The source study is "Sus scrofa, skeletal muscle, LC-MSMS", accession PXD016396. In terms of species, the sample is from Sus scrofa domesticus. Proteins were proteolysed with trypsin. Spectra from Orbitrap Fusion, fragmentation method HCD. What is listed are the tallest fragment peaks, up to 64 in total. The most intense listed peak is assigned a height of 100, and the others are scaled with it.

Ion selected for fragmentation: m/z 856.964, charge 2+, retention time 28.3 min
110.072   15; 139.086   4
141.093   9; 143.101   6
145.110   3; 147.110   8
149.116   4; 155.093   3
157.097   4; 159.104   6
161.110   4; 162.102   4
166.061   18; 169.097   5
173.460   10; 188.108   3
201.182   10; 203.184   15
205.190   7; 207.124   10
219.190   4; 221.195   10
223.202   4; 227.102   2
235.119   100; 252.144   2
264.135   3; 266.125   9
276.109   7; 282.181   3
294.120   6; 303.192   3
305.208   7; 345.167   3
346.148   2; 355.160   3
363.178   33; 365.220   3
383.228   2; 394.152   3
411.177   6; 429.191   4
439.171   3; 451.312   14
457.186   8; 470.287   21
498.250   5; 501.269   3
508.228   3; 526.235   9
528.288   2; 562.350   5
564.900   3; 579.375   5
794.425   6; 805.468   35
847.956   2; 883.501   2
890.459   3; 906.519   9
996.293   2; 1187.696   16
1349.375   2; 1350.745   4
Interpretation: PHQYPALTPEQK[+304.2054]
Reliability: 99%
Next best: nothing close
Modified residues: an iTRAQ 8-plex tag on K12; Theoretical neutral mass: 1711.9200 Da
Identified fragments:
110.072	imm H
169.097	int(PA)
207.124	a2
227.102	int(PE)
235.119	b2
266.125	int(HQ)
282.181	int(PAL)
345.167	b3-18
346.148	b3-17
355.160	int(PEQ)
363.178	b3
383.228	int(PALT)
451.312	y1
508.228	b4-18
526.235	b4
562.350	y2-17
579.375	y2
805.468	y4
847.956	precursor-18(2+)
890.459	b8-18
906.519	y5
1187.696	y8
1350.745	y9